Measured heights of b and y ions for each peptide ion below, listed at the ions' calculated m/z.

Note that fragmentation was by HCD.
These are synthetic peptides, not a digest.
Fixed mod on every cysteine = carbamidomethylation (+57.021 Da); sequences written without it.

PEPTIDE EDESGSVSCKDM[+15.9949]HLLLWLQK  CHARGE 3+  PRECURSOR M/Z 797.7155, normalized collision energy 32
147.113 72 y1
245.077 89 b2
275.171 43 y2
374.119 25 b3
388.255 80 y3
574.335 100 y4
687.419 59 y5
800.503 81 y6
844.437 87 y13++
913.587 35 y7
937.487 43 y15++
965.997 56 y16++
1002.445 23 b17++
1009.514 32 y17++

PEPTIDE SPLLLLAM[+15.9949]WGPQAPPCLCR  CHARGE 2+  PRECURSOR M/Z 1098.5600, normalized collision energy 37
175.119 23 y1
185.092 18 b2
298.176 58 b3
335.150 12 y2
411.260 40 b4
448.234 3 y3
524.344 32 b5
637.428 9 b6
705.317 16 y5
708.465 12 b7
802.370 100 y6
873.407 19 y7
1001.466 3 y8
1098.518 59 y9
1155.540 69 y10
1341.619 35 y11
1488.654 3 y12
1559.692 4 y13
1672.776 3 y14

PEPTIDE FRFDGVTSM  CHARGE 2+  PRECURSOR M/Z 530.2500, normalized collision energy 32
150.058 94 y1
237.090 100 y2
304.177 6 b2
312.150 1 b5++
338.138 12 y3
361.685 1 b6++
412.208 9 b7++
451.245 2 b3
455.725 2 b8++
566.272 31 b4
623.294 47 b5
722.362 90 b6
823.410 52 b7
910.442 25 b8
912.424 1 y8

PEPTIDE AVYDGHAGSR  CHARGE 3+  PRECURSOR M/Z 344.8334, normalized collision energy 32
171.113 8 b2
175.119 29 y1
262.151 4 y2
264.138 36 y5++
292.649 15 y6++
319.172 38 y3
350.162 24 y7++
390.210 100 y4
431.694 10 y8++
527.268 11 y5
584.290 47 y6
699.317 44 y7
862.380 3 y8

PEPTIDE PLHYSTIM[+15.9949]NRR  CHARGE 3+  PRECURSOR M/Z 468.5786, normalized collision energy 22
175.119 4 y1
211.144 14 b2
348.203 10 b3
528.766 53 y8++
592.298 3 y4
597.296 100 y9++
598.298 16 b5
653.838 18 y10++

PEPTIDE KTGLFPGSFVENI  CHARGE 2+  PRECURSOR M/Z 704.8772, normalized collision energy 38
132.102 36 y1
230.150 8 b2
246.145 61 y2
287.171 5 b3
322.692 2 b6++
351.203 2 b7++
375.187 6 y3
394.719 4 b8++
400.255 22 b4
468.253 6 b9++
547.324 91 b5
644.377 5 b6
701.398 15 b7
788.430 63 b8
862.430 12 y8
935.499 100 b9
1034.567 25 b10
1163.609 16 b11
1277.652 4 b12

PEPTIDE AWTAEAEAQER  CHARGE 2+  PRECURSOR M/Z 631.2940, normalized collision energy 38
175.119 60 y1
258.124 100 b2
304.162 15 y2
352.172 1 y6++
359.171 17 b3
430.208 2 b4
432.220 15 y3
503.257 65 y4
559.251 1 b5
630.288 1 b6
632.300 34 y5
703.337 78 y6
830.368 1 b8
832.380 55 y7
903.417 60 y8
1004.464 87 y9
1190.544 1 y10